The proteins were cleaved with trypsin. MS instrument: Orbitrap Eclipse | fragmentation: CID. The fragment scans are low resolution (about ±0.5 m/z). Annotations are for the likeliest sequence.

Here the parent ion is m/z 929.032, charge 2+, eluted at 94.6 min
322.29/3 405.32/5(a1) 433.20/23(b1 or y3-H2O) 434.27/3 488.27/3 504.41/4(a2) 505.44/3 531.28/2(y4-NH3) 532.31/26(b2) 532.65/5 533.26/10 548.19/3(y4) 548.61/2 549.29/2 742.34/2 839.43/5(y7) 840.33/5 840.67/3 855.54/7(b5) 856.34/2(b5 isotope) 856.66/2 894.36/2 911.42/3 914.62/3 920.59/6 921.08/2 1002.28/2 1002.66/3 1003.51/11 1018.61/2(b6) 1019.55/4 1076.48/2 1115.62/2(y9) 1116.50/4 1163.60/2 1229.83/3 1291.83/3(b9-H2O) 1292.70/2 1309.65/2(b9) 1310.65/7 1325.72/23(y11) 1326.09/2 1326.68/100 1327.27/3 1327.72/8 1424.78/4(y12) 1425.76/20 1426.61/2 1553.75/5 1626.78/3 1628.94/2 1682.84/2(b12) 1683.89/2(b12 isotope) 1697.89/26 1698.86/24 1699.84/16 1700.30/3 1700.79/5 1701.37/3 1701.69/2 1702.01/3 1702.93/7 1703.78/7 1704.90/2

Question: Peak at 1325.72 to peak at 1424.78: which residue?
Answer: Observed difference: 99.06. Matching residue: valine (V). Residue mass: 99.07.

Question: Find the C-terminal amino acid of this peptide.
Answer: Arginine [R].

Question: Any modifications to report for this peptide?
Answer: Yes, the peptide carries a TMTpro tag on the N-terminus.

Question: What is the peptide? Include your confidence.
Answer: {"[+304.2071]-QVPLLYGSFPLYR": 0.99}

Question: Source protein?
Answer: Peptidoglycan binding domain 1 (KY5_7458, A0A291QLT2), residues 233 to 245.

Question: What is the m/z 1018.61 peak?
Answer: The ion b6 accounts for m/z 1018.61: the first 6 residues (QVPLLY), charge 1+.

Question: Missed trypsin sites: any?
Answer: No.

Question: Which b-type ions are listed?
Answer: b2, b5, b6, b9 and b12.